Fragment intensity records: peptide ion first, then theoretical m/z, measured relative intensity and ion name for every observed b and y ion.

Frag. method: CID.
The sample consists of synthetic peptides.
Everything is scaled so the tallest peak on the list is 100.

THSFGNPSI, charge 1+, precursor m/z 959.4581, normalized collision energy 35
316.187   12.00 = y3
326.146   3.00 = b3
430.230   3.00 = y4
473.214   4.00 = b4
487.251   1.00 = y5
530.236   4.00 = b5
634.320   11.00 = y6
644.279   100.00 = b6
721.352   34.01 = y7
741.331   9.00 = b7
828.363   17.00 = b8
858.410   3.00 = y8

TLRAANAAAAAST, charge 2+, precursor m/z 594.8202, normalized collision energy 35
207.098   5.00 = y2
278.135   3.00 = y3
349.172   3.00 = y4
371.240   2.00 = b3
385.219   1.00 = b8++
420.209   12.00 = y5
442.277   3.00 = b4
456.257   47.00 = b10++
491.775   71.00 = b11++
513.314   15.00 = b5
535.291   100.00 = b12++
544.296   3.00 = y12++
562.283   3.00 = y7
627.357   3.00 = b6
676.326   1.00 = y8
698.394   5.00 = b7
769.432   13.00 = b8
818.400   1.00 = y10
840.469   20.00 = b9
911.506   25.00 = b10
982.543   35.01 = b11

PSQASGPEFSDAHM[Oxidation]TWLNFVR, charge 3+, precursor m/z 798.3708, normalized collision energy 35
274.187   1.00 = y2
313.151   5.00 = b3
384.188   8.00 = b4
421.256   3.00 = y3
471.220   6.00 = b5
528.241   3.00 = b6
535.299   7.00 = y4
541.776   2.00 = y8++
610.306   8.00 = y9++
645.824   25.00 = y10++
648.383   11.00 = y5
656.284   7.00 = b13++
703.338   5.00 = y11++
729.801   6.00 = b14++
746.854   8.00 = y12++
754.337   6.00 = b8
780.325   22.00 = b15++
820.388   7.00 = y13++
834.462   8.00 = y6
873.365   2.00 = b16++
884.909   2.00 = y14++
901.405   12.00 = b9
929.907   14.00 = b17++
933.436   46.00 = y15++
935.510   14.00 = y7
961.946   79.98 = y16++
986.928   2.00 = b18++
988.437   3.00 = b10
1005.462   100.00 = y17++
1040.981   73.00 = y18++
1060.463   2.00 = b19++
1082.545   11.00 = y8
1103.464   13.00 = b11
1105.010   15.00 = y19++
1109.997   2.00 = b20++
1148.526   29.00 = y20++
1174.501   3.00 = b12
1219.604   4.00 = y9
1290.641   4.00 = y10
1492.700   1.00 = y12

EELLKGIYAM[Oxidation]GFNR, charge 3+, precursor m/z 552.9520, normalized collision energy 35
175.119   3.00 = y1
218.619   3.00 = y3++
247.130   2.00 = y4++
259.092   3.00 = b2
289.162   13.00 = y2
307.181   3.00 = b5++
320.647   37.99 = y5++
356.166   56.01 = y6++
372.177   2.00 = b3
436.230   21.00 = y3
437.697   68.02 = y7++
473.766   1.00 = b8++
485.261   2.00 = b4
493.252   100.00 = y4
494.239   31.01 = y8++
509.284   2.00 = b9++
522.750   32.01 = y9++
582.802   4.00 = b10++
586.798   56.01 = y10++
611.313   1.00 = b11++
640.287   50.98 = y5
643.340   28.00 = y11++
699.882   32.01 = y12++
711.324   21.00 = y6
783.461   2.00 = b7
874.388   9.00 = y7
946.524   2.00 = b8
1017.562   1.00 = b9

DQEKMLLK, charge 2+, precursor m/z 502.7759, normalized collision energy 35
147.113   8.33 = y1
244.093   31.25 = b2
260.197   22.91 = y2
316.712   2.08 = y5++
373.281   37.50 = y3
381.233   4.17 = y6++
445.262   81.25 = y7++
632.271   60.40 = b5
745.355   35.42 = b6
761.459   100.00 = y6
858.439   72.90 = b7

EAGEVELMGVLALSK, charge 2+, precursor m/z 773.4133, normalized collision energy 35
234.145   6.00 = y2
258.108   1.00 = b3
347.229   14.00 = y3
387.151   6.00 = b4
418.266   30.00 = y4
486.219   10.00 = b5
531.350   35.01 = y5
580.341   2.00 = y11++
615.262   8.00 = b6
630.419   13.00 = y6
673.373   3.00 = y13++
687.440   100.00 = y7
728.346   18.99 = b7
818.480   68.99 = y8
859.387   32.01 = b8
916.408   7.00 = b9
931.565   54.00 = y9
1015.477   18.01 = b10
1060.607   89.99 = y10
1128.561   21.00 = b11
1159.676   45.00 = y11
1199.598   13.00 = b12
1288.718   2.00 = y12
1312.682   13.00 = b13
1345.740   8.00 = y13
1399.714   3.00 = b14

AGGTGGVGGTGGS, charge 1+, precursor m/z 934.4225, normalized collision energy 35
435.183   20.75 = y6
500.246   37.74 = b7
534.252   30.20 = y7
591.273   49.05 = y8
648.295   84.91 = y9
715.337   47.17 = b10
749.342   20.75 = y10
772.358   5.66 = b11
806.364   100.00 = y11
829.380   28.30 = b12
863.385   9.44 = y12

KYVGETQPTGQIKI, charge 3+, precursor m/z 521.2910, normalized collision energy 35
260.197   24.00 = y2
292.166   3.00 = b2
339.676   11.00 = b6++
373.281   5.00 = y3
378.734   83.98 = y7++
391.234   15.00 = b3
403.706   42.99 = b7++
442.764   4.00 = y8++
448.255   2.00 = b4
452.232   3.00 = b8++
493.287   7.00 = y9++
501.340   5.00 = y4
502.756   7.00 = b9++
531.267   1.00 = b10++
558.361   10.00 = y5
577.298   32.01 = b5
586.320   6.00 = y11++
595.296   4.00 = b11++
635.854   2.00 = y12++
651.838   42.99 = b12++
659.409   4.00 = y6
678.346   20.00 = b6
715.886   83.98 = b13++
717.385   14.00 = y13++
756.461   100.00 = y7
806.404   58.01 = b7

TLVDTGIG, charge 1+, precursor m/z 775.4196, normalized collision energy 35
347.193   1.00 = y4
429.234   4.00 = b4
462.219   3.00 = y5
530.282   9.00 = b5
561.288   5.00 = y6
587.304   16.00 = b6
700.388   100.00 = b7

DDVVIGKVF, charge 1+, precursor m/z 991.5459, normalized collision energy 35
330.130   6.00 = b3
393.250   3.00 = y3
429.198   14.00 = b4
450.271   8.00 = y4
542.282   15.00 = b5
563.355   8.00 = y5
599.304   10.00 = b6
662.424   3.00 = y6
727.398   11.00 = b7
761.492   14.00 = y7
826.467   100.00 = b8
876.519   5.00 = y8

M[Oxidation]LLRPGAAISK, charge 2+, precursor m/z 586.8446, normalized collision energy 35
234.145   45.46 = y2
261.127   9.09 = b2
347.229   9.09 = y3
413.734   27.27 = b8++
456.785   18.18 = y9++
470.276   18.18 = b9++
513.327   36.35 = y10++
530.312   45.46 = b4
546.325   36.35 = y6
643.377   36.35 = y7
755.423   18.18 = b7
799.478   9.09 = y8
826.460   45.46 = b8
912.562   45.46 = y9
939.544   100.00 = b9
1025.647   27.27 = y10
1026.576   54.54 = b10